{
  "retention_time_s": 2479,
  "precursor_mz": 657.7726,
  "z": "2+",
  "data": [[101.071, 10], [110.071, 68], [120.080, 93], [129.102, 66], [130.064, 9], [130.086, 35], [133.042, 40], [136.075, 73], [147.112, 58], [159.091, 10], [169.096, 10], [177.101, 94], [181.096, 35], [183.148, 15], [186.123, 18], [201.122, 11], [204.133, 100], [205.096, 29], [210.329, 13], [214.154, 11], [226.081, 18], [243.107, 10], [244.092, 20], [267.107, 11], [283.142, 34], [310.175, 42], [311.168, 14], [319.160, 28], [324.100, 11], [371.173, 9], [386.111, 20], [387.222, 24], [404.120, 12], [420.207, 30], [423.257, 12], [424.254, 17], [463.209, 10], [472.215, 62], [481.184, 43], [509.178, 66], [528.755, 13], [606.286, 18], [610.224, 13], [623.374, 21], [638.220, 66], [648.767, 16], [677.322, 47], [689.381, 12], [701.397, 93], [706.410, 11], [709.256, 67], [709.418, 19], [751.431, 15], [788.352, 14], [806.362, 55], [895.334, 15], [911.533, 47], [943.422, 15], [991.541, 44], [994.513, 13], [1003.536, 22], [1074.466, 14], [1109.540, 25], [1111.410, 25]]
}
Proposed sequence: C[Pyro-carbamidomethyl]DIHEAWTDGK
Certainty: more likely than not, 75%
Not ruled out: something else [less likely, 25%]
Observed mass: 1313.531 Da
Peak annotations:
204.133  y2
110.071  H immonium
709.256  b6
129.102  y1-H2O
509.178  b4
638.220  b5
472.215  y8++
147.112  y1
806.362  y7
677.322  y6
481.184  a4
130.086  y1-NH3
420.207  y4
319.160  y3
1111.410  b9
606.286  y5
186.123  y2-H2O
648.767  parent-H2O++
943.422  y8
895.334  b7
788.352  y7-H2O
610.224  a5
528.755  y9++
267.107  internal-HE
159.091  W immonium
463.209  y8-H2O++

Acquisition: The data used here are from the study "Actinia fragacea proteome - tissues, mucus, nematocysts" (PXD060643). The sample material stems from Actinia fragacea. Recorded for this sample: extract: SDT buffer protein extract, trypsin digest. Protease used: trypsin. Acquisition details: instrument Q Exactive HF, fragmentation HCD.